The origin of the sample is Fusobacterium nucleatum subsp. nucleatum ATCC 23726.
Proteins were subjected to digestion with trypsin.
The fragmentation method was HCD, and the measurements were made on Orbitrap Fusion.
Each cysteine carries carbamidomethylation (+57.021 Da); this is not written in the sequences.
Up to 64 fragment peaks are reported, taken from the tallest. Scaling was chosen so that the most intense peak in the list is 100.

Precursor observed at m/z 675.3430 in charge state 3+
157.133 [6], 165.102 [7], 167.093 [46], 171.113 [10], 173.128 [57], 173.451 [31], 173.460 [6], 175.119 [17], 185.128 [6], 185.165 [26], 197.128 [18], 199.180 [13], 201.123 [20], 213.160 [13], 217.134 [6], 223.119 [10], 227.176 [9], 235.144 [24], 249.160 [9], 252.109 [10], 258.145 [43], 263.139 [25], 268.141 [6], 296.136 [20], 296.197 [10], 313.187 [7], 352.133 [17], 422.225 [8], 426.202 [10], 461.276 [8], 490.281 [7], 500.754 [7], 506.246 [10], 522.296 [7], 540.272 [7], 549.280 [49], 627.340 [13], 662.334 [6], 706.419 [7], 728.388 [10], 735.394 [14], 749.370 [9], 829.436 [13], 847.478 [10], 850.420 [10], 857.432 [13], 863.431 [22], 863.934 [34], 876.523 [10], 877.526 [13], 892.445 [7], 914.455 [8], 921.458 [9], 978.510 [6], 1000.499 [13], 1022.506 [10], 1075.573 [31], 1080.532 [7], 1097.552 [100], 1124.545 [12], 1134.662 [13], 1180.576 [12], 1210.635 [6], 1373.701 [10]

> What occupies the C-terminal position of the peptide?
Arginine (R).

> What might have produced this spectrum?
SIGMYVYLPGNTTHAIMR [99%]

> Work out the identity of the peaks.
175.12 [y1]; 490.28 [y4]; 627.34 [y5]; 728.39 [y6]; 829.44 [y7]; 1000.50 [y9]; 500.75 [y9²⁺]; 1097.55 [y10]; 549.28 [y10²⁺]; 1210.64 [y11]; 1373.70 [y12]; 201.12 [b2]; 258.15 [b3]; 1080.53 [y10-NH3]; 540.27 [y10-H2O²⁺]; 173.13 [a2]; 352.13 [int. GMY]; 426.20 [int. YVY]

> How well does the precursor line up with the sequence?
theoretical_mz=675.3413; error=+2.6 ppm.

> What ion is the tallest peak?
The peak at m/z 1097.552 is the ion y10, which here means the last 10 residues (PGNTTHAIMR), charge 1+.

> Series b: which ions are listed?
b2 and b3.